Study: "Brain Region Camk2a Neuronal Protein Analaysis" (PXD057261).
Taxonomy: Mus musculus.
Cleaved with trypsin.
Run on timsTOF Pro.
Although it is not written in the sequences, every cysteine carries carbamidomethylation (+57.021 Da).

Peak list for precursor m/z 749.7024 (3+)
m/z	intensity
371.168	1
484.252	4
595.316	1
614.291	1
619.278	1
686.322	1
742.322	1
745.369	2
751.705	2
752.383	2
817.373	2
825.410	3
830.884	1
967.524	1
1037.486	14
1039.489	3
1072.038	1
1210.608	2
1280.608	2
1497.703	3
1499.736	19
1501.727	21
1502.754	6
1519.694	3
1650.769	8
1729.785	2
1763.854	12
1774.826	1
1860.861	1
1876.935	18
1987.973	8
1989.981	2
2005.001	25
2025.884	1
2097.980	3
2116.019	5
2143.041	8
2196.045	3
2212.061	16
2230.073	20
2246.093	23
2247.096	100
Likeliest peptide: NQQLINQQKDPDTEEYRK 90%
PTMs: none
Formula: C94H151N29O35
Theoretical neutral mass: 2246.0927 Da
Mass error: -3.3 ppm
Matched intensity: 59%
Backbone bonds with an ion: 8 of 17
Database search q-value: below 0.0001
From protein: Nucleoprotein TPR (Tpr, F6ZDS4)
Observed mass: 2246.085 Da
Stretches of unproven order: N1-Q2, N6-Q8, K9-D10, P11-D12, T13-E14, E15-K18
Labelled peaks: {"b3": 371.17, "b4": 484.25, "y4": 595.32, "y13-NH3++": 817.37, "y6": 825.41, "y8": 1037.49, "b10": 1210.61, "y10": 1280.61, "y12-NH3": 1519.69, "y13": 1650.77, "y14": 1763.85, "y15": 1876.94, "y16-NH3": 1987.97, "y16": 2005.00, "y17-NH3": 2116.02, "parent": 2247.10}